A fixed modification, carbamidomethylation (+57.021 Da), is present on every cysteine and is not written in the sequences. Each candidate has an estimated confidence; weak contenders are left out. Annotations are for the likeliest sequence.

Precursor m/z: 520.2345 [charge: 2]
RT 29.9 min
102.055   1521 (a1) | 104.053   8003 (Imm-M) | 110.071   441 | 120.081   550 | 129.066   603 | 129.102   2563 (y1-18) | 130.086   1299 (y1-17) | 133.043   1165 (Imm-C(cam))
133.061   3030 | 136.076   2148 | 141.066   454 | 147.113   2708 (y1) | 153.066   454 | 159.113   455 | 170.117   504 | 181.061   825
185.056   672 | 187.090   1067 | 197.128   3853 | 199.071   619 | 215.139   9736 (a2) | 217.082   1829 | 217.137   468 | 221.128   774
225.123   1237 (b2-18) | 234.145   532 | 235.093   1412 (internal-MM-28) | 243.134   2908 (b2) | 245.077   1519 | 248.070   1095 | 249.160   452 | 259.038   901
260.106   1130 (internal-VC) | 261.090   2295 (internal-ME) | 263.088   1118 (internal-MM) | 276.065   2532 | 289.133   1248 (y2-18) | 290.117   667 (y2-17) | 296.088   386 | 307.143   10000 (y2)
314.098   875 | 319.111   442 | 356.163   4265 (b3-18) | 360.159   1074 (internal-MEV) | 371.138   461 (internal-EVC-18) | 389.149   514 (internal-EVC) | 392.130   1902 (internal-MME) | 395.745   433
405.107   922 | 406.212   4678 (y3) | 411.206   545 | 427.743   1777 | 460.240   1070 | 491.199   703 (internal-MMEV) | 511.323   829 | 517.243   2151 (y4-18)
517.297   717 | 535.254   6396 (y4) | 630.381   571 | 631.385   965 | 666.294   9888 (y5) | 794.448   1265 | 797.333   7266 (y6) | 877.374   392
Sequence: ELMMEVCK
Est. probability: 99%
PTMs: only the fixed ones
Chemical formula: C42H74N10O14S3
Theoretical neutral mass: 1038.4548 Da
Matched intensity: 70%
Backbone bonds with an ion: 6 of 7
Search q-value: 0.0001
From protein: Myomesin-1 (MYOM1, P52179)
Organism: Homo sapiens
Measured neutral mass: 1038.454 Da
Residues whose order the peaks leave open: E1-L2

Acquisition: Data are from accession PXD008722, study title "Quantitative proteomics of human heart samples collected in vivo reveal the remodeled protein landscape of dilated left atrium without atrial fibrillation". Source organism: Homo sapiens. Recorded for this sample: material: right atrium biopsy; clinical group: mitral valve regurgitation; fraction: 10. Protease: trypsin. Instrument: Q Exactive, HCD.